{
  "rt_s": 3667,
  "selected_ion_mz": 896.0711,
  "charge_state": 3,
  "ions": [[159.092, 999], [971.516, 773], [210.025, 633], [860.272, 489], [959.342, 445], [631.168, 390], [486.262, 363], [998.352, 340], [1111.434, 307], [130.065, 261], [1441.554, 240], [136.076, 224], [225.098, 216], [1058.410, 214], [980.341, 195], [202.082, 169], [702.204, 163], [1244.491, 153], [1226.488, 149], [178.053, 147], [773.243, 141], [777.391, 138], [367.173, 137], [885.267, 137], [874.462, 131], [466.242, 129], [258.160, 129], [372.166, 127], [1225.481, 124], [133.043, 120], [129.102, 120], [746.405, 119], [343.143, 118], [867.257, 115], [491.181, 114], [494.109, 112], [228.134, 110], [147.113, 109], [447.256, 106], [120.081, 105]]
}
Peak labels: 147.113: y(1) | 746.405: y(8) | 874.462: y(10) | 971.516: y(11) | 486.262: y(11) 2+ | 491.181: b(4) | 1226.488: b(10) | 129.102: y(1)-H2O | 228.134: internal VAG | 133.043: imm(C(cam)) | 136.076: imm(Y)
Possible identities:
1. MTEEPLMC[Carbamidomethyl]AYC[Carbamidomethyl]VTEPGAGSDVAGIK, 0.90
Modifications: carbamidomethylation on C8 and carbamidomethylation on C11
Formula: C112H180N28O40S4
Theoretical neutral mass: 2685.1794 Da
Backbone bonds with an ion: 6 of 24
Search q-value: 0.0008
Source protein: Medium-chain specific acyl-CoA dehydrogenase, mitochondrial (ACADM, P11310)
Residues: 149-173
Observed mass: 2685.191 Da
Residues whose order the peaks leave open: M1-E4, P5-Y10, C11-E14, G16-A17, G18-I24

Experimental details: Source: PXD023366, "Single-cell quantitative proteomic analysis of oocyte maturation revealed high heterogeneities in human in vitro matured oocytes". This one is from Homo sapiens. The sample: material: oocyte (single cell); time: metaphase II; treatment: in vitro maturation. Digestion of the proteins employed trypsin. MS/MS on Q Exactive HF, fragmentation by HCD.